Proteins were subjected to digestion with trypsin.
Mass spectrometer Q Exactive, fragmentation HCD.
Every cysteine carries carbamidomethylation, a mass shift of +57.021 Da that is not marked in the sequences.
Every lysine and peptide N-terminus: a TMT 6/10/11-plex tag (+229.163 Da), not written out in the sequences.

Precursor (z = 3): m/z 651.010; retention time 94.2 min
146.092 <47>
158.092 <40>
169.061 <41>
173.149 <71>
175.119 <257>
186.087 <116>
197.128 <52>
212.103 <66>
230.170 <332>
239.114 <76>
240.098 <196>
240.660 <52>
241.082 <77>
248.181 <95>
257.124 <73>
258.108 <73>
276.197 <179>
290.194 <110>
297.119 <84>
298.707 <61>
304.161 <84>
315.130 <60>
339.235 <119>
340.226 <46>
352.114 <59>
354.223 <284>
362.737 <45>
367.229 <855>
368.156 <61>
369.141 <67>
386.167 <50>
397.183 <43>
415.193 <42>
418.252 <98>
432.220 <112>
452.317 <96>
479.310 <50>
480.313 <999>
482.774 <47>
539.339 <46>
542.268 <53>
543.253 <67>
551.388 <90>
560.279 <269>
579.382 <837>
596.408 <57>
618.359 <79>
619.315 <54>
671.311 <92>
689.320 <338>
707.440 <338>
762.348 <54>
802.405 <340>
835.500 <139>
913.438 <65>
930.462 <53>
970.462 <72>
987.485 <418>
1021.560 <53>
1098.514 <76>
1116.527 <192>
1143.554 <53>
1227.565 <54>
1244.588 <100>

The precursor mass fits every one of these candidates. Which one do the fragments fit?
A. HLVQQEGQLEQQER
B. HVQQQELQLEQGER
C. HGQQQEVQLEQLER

A

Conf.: 0.99
Annotation: 158.092 is y1-NH3; 175.119 is y1; 186.087 is int GQ; 230.170 is tag ion; 240.098 is int QE-H2O; 240.660 is b2^2; 257.124 is int QQ; 258.108 is int QE; 290.194 is b3^2; 297.119 is int QEG-H2O; 304.161 is y2; 315.130 is int QEG; 339.235 is a1; 354.223 is b4^2; 367.229 is b1; 368.156 is int QQE-H2O; 386.167 is int QQE; 415.193 is y3-NH3; 418.252 is b5^2; 432.220 is y3; 452.317 is a2; 480.313 is b2; 482.774 is b6^2; 542.268 is y4-H2O; 543.253 is y4-NH3; 551.388 is a3; 560.279 is y4; 579.382 is b3; 671.311 is y5-H2O; 689.320 is y5; 707.440 is b4; 802.405 is y6; 835.500 is b5; 913.438 is y7-NH3; 930.462 is y7; 970.462 is y8-NH3; 987.485 is y8; 1021.560 is b7; 1098.514 is y9-H2O; 1116.527 is y9; 1227.565 is y10-NH3; 1244.588 is y10